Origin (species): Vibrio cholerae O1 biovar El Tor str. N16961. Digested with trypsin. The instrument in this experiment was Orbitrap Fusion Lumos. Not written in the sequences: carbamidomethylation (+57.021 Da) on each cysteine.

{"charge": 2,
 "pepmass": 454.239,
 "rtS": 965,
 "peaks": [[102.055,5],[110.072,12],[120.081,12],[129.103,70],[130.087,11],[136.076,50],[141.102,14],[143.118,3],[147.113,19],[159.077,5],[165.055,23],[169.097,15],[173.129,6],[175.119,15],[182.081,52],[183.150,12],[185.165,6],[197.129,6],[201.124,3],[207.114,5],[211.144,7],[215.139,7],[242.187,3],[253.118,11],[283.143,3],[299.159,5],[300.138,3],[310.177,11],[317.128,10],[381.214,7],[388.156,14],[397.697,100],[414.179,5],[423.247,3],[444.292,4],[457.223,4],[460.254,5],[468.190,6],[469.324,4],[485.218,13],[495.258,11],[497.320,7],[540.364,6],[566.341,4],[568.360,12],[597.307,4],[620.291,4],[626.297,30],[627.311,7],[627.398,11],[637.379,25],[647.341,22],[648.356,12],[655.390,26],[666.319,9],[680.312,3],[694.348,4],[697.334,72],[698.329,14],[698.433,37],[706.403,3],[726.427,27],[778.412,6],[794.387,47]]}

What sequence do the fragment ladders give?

Precursor (2+) at m/z 454.239: neutral mass 906.463 Da.

For the y series, read from the C-terminus and start from water plus a proton (19.018):
y1 147.113: +128.095 = K
y2 310.177: +163.064 = Y
y3 381.214: +71.037 = A
y4 495.258: +114.044 = N
y5 626.297: +131.039 = M
y6 697.334: +71.037 = A
y7 794.387: +97.053 = P
MH+ minus the last y ion: 113.08 = L/I

The spectrum is assigned to LPAMNAYK, calculated mass 906.463 Da. Note that the steps do not separate L from I.

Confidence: near certain
Peaks accounted for:
  129.103 y1-H2O
  130.087 y1-NH3
  136.076 Imm-Y
  147.113 y1
  183.150 a2
  211.144 b2
  300.138 int(PAM)
  310.177 y2
  317.128 int(AMN)
  381.214 y3
  397.697 y7(2+)
  414.179 int(PAMN)
  485.218 int(PAMNA)
  495.258 y4
  626.297 y5
  680.312 y6-NH3
  697.334 y6
  794.387 y7